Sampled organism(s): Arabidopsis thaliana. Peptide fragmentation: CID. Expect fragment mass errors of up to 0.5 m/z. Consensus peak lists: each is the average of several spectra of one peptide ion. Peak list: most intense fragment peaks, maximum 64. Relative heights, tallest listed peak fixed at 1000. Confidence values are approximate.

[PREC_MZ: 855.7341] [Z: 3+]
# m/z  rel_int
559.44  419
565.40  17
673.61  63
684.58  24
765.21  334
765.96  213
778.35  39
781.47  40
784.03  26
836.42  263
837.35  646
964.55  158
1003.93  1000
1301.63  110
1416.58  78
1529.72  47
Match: [+42.0106]-MIS[+79.9663]RSYTN[+0.9840]LLDLASGNFPVMGR
How sure: long shot, 30%
Also possible: [+42.0106]-MISRSY[+79.9663]TNLLDLASGN[+0.9840]FPVMGR - long shot, 10%; [+42.0106]-MIS[+79.9663]RSYTNLLDLASGN[+0.9840]FPVMGR - long shot, 5%; [+42.0106]-MISRS[+79.9663]YTNLLDLASGN[+0.9840]FPVMGR - long shot, 5%
Same sequence; the site is what is uncertain.
Assigned peaks under the best match:
* 1003.93 = b17²⁺
* 559.44 = y5
* 765.96 = b12²⁺
* 964.55 = y9